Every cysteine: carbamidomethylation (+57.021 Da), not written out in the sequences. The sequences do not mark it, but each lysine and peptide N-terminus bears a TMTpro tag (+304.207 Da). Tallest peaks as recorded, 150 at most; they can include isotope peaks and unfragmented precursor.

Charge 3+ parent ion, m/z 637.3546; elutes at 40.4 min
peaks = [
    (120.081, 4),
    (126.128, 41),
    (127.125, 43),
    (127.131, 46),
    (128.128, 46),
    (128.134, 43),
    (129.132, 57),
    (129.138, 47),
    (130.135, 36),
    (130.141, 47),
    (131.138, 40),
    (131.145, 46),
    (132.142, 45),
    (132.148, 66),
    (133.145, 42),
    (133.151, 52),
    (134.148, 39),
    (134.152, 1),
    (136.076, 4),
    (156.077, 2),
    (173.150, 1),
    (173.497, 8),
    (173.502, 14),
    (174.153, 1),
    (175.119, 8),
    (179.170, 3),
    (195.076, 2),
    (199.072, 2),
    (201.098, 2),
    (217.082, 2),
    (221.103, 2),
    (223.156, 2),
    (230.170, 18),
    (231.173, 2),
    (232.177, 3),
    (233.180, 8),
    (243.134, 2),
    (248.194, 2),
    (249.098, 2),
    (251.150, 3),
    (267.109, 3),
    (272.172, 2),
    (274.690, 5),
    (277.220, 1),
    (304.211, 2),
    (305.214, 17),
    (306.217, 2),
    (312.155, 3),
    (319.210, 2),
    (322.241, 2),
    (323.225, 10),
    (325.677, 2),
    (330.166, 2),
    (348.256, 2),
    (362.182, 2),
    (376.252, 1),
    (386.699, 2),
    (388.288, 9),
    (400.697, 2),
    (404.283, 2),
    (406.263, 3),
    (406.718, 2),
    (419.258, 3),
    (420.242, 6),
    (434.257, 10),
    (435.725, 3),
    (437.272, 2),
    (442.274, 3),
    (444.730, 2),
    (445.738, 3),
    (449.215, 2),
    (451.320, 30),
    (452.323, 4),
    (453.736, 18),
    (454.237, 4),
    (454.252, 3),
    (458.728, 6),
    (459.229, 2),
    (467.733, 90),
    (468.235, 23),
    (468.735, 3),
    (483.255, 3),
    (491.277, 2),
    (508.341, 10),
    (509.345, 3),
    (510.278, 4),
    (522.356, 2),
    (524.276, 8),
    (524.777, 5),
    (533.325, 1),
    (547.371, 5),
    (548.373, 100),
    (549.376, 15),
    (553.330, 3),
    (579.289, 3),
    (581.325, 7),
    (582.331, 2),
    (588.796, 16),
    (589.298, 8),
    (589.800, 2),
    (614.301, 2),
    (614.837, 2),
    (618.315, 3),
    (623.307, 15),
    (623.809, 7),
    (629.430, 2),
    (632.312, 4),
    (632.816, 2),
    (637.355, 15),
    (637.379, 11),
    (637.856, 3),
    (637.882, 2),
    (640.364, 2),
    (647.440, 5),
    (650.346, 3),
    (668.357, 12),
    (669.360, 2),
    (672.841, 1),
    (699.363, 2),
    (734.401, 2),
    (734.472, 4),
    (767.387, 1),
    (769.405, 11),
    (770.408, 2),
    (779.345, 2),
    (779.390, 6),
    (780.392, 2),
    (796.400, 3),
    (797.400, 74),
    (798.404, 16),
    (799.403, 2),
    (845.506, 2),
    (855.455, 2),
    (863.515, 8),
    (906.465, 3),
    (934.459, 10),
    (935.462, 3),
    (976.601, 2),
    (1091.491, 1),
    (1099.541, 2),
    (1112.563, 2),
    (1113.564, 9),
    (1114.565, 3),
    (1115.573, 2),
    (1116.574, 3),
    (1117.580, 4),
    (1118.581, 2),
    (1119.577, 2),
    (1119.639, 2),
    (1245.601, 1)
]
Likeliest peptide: EFSEHIESVPK
Est. probability: 99%
Modifications: only the fixed ones; Molecular formula: C74[13C]14H138N16[15N]4O26; Explained intensity: 83%; Observed mass: 1909.042 Da; Order not shown by the fragments: none
Fragment annotation:
120.081: imm(F)
126.128: reporter
127.125: reporter
127.131: reporter
128.128: reporter
128.134: reporter
129.132: reporter
129.138: reporter
130.135: reporter
130.141: reporter
131.138: reporter
131.145: reporter
132.142: reporter
132.148: reporter
133.145: reporter
133.151: reporter
134.148: reporter
134.152: reporter
199.072: int SE-H2O
217.082: int SE
223.156: int HI-CO
243.134: int IE
249.098: int EH-H2O
251.150: int HI
267.109: int EH
274.690: y2 2+
305.214: whole tag
306.217: whole tag isotope
312.155: int IES-H2O
330.166: int IES
406.263: a1
434.257: b1
451.320: y1
452.323: y1 isotope
458.728: b5-H2O 2+
459.229: b5-H2O 2+ isotope
467.733: b5 2+
468.235: b5 2+ isotope
468.735: b5 2+ 2nd isotope
524.276: b6 2+
524.777: b6 2+ isotope
548.373: y2
549.376: y2 isotope
553.330: a2
581.325: b2
582.331: b2 isotope
588.796: b7 2+
589.298: b7 2+ isotope
589.800: b7 2+ 2nd isotope
623.307: b8-H2O 2+
623.809: b8-H2O 2+ isotope
629.430: y3-H2O
632.312: b8 2+
632.816: b8 2+ isotope
637.355: parent 3+
640.364: a3
647.440: y3
650.346: b3-H2O
668.357: b3
669.360: b3 isotope
672.841: b9-H2O 2+
734.472: y4
769.405: a4
770.408: a4 isotope
779.390: b4-H2O
780.392: b4-H2O isotope
797.400: b4
798.404: b4 isotope
799.403: b4 2nd isotope
845.506: y5-H2O
863.515: y5
906.465: a5
934.459: b5
935.462: b5 isotope
976.601: y6
1245.601: b8-H2O

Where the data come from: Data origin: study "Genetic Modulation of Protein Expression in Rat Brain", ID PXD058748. The sample was sourced from Rattus norvegicus. Conditions of this sample: material: whole brain. Enzymatic digestion was performed using trypsin. The fragmentation method was HCD, and the measurements were made on Orbitrap Fusion.